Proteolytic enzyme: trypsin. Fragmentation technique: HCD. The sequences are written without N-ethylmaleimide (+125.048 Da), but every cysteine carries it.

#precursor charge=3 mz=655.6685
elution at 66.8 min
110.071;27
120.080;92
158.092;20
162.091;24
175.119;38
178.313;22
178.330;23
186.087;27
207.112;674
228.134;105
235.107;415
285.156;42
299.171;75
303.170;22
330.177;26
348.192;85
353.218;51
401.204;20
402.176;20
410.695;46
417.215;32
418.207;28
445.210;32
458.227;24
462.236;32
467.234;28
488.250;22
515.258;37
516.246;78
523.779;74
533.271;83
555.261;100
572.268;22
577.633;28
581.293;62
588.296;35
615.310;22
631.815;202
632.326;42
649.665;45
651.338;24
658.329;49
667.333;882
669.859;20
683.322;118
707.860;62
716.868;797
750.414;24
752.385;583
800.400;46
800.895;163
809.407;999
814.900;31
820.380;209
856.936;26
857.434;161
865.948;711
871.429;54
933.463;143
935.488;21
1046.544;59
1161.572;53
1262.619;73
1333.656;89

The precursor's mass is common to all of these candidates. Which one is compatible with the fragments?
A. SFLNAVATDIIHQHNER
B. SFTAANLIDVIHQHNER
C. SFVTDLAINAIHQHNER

A - SFLNAVATDIIHQHNER. The b and y ions that match come to 24 for A, 10 for B and 10 for C.

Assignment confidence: 99%
Peak annotations:
imm. H 110.071
imm. F 120.080
y1-NH3 158.092
y1 175.119
internal-NA 186.087
a2 207.112
internal-LN 228.134
b2 235.107
internal-NAV 285.156
internal-LNA 299.171
b3-H2O 330.177
b3 348.192
internal-ATDI 401.204
y6-NH3(2+) 402.176
y6(2+) 410.695
y3 418.207
b4-NH3 445.210
y7-H2O(2+) 458.227
b4 462.236
y7(2+) 467.234
b5-H2O 515.258
b5-NH3 516.246
y8(2+) 523.779
b5 533.271
y4 555.261
y15(3+) 577.633
y9(2+) 581.293
b6-NH3 615.310
y10(2+) 631.815
p-H2O(3+) 649.665
y11-H2O(2+) 658.329
y11(2+) 667.333
y5 683.322
y12-H2O(2+) 707.860
y12(2+) 716.868
y13(2+) 752.385
y14-H2O(2+) 800.400
y14-NH3(2+) 800.895
y14(2+) 809.407
y6 820.380
y15-H2O(2+) 856.936
y15-NH3(2+) 857.434
y15(2+) 865.948
y7 933.463
y8 1046.544
y9 1161.572
y10 1262.619
y11 1333.656